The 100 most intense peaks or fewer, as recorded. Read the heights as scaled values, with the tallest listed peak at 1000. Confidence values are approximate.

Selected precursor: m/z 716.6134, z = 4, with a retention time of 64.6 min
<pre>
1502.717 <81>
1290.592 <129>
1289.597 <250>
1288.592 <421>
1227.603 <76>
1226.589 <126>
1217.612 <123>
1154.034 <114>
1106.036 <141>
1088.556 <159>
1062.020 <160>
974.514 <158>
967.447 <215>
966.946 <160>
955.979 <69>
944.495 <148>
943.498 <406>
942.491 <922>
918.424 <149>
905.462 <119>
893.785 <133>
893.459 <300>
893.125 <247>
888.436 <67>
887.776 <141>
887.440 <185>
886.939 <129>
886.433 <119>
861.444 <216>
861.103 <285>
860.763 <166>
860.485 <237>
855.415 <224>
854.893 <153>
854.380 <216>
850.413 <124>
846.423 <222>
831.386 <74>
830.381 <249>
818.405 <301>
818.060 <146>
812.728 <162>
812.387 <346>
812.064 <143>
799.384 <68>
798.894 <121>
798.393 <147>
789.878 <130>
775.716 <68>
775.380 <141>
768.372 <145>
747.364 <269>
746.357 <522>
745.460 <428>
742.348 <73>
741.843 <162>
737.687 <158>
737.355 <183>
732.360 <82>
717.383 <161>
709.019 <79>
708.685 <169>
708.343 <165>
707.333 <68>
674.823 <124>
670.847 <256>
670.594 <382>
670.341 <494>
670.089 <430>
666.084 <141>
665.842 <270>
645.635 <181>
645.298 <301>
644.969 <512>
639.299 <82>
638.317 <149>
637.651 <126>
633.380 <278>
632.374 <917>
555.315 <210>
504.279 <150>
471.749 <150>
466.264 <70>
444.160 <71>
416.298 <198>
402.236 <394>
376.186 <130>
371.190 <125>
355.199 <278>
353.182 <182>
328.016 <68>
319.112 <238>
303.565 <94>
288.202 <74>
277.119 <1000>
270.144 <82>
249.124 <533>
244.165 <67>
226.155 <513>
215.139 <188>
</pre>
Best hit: SVPKEISPDTTLLDLQNNDISELRK + a calcium ion in place of two protons (+37.947 Da) (site open)
Conf.: 0.90
Protein match: Biglycan (BGN, P21810)
Organism: Homo sapiens
Precursor neutral mass: 2862.424 Da
Fragment annotation:
416.298	y(3)
632.374	y(5)
745.460	y(6)
860.485	y(7)
974.514	y(8)
1088.556	y(9)
741.843	y(12)²⁺
798.393	y(13)²⁺
905.462	y(15)²⁺
955.979	y(16)²⁺
637.651	y(16)³⁺
1062.020	y(18)²⁺
708.343	y(18)³⁺
737.355	y(19)³⁺
1226.589	y(21)²⁺
818.060	y(21)³⁺
860.763	y(22)³⁺
893.125	y(23)³⁺
670.089	y(23)⁴⁺
789.878	y(13)-NH3²⁺
846.423	y(14)-NH3²⁺
1217.612	y(21)-H2O²⁺
355.199	int. PKE
555.315	int. PKEIS
633.380	y(5) M+1
670.341	y(23)⁴⁺ M+1
670.594	y(23)⁴⁺ M+2
670.847	y(23)⁴⁺ M+3
737.687	y(19)³⁺ M+1
742.348	y(12)²⁺ M+1
798.894	y(13)²⁺ M+1
861.103	y(22)³⁺ M+1
861.444	y(22)³⁺ M+2
893.459	y(23)³⁺ M+1
893.785	y(23)³⁺ M+2

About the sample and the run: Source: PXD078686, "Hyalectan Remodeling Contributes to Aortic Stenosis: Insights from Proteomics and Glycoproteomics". In terms of species, the sample is from Homo sapiens. Leaflets washed, sequential 0.5 M NaCl then 4 M GuHCl extraction; deglycosylation with PNGase F in H2 18O, reduction, alkylation, trypsin digestion, C18 cleanup; nanoLC-MS/MS data-dependent acquisition on Q Exactive HF. Recorded for this sample: material: aortic valve leaflet; extract: 4 M guanidine hydrochloride extract (core matrisome), deglycosylated. Digested with trypsin. Peptides were fragmented with HCD and the spectra were recorded on Q Exactive HF.